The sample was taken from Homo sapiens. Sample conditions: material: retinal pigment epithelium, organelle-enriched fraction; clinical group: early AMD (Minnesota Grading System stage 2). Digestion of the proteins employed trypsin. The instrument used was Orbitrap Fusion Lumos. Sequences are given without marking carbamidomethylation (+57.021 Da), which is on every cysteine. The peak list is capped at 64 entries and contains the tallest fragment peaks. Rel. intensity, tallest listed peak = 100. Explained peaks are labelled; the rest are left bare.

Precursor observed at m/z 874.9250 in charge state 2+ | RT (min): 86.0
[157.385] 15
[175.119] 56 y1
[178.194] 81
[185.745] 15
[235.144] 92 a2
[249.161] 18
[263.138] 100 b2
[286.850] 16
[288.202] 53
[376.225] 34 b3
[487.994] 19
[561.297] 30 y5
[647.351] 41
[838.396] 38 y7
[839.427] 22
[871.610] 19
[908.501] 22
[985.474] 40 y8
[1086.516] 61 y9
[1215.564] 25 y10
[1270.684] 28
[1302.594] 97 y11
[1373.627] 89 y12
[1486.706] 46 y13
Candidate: VYLASETFNYSAIDR
Conf.: very strong
Modifications: none; Molecular formula: C79H117N19O26; Calculated monoisotopic mass: 1747.8417 Da; Mass error: -3.6 ppm; Backbone bonds with an ion: 9 of 14; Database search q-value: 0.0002; Neutral mass: 1747.835 Da; Cleavage: one end was not made by the enzyme; Order not fixed by the main ion series: V1-Y2, N9-Y10, S11-D14